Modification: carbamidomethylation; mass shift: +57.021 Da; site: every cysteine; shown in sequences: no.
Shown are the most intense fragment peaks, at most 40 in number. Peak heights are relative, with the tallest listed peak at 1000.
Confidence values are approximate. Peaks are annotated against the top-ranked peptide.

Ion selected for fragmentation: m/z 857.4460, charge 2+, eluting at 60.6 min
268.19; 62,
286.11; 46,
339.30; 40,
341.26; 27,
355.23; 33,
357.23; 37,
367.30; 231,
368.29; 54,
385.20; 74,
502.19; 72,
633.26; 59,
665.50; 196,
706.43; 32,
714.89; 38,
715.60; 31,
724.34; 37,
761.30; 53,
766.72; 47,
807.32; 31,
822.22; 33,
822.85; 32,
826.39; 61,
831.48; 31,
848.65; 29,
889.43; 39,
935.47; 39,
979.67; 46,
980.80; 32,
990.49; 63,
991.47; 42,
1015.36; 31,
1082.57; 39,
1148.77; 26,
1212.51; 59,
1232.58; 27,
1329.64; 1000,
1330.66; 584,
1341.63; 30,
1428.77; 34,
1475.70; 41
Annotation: 355.23: y(3) +DSK(+6); 502.19: y(4) +F; 633.26: y(5) +M; 761.30: y(6) +Q; 889.43: y(7) +Q; 990.49: y(8) +T; 1232.58: y(10) +EL; 1329.64: y(11) +P; 665.50: y(11)^2+; 1428.77: y(12) +V; 714.89: y(12)^2+; 286.11: b(3) +ALT; 385.20: b(4) +V; 724.34: b(7) +PEL; 1212.51: b(11); 268.19: b(3)-18; 367.30: b(4)-18; 706.43: b(7)-18; 807.32: b(8)-18; 935.47: b(9)-18; 1341.63: b(12)-18; 357.23: a(4); 368.29: b(4)-18 isotope; 991.47: y(8) isotope; 1330.66: y(11) isotope
Potential peptides: {"ALTVPELTQQMFDSK(+6)": "99%"}
Calculated mass: 1712.8751 Da | Error: +1.4 ppm | Cleavages seen: 9 of 14 | Measured neutral mass: 1712.877 Da | Order not fixed by the main ion series: A1-T3, E6-L7, D13-K15

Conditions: The specimen is from Mus musculus. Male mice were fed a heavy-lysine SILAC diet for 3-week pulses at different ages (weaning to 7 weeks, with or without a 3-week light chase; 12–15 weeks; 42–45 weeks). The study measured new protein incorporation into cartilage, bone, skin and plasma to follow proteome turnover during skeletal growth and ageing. Recorded for this sample: treatment: pulsed SILAC heavy lysine diet. Protease used: trypsin. MS/MS fragmentation: CID. Low-resolution MS/MS; allow 0.5 m/z on fragment masses.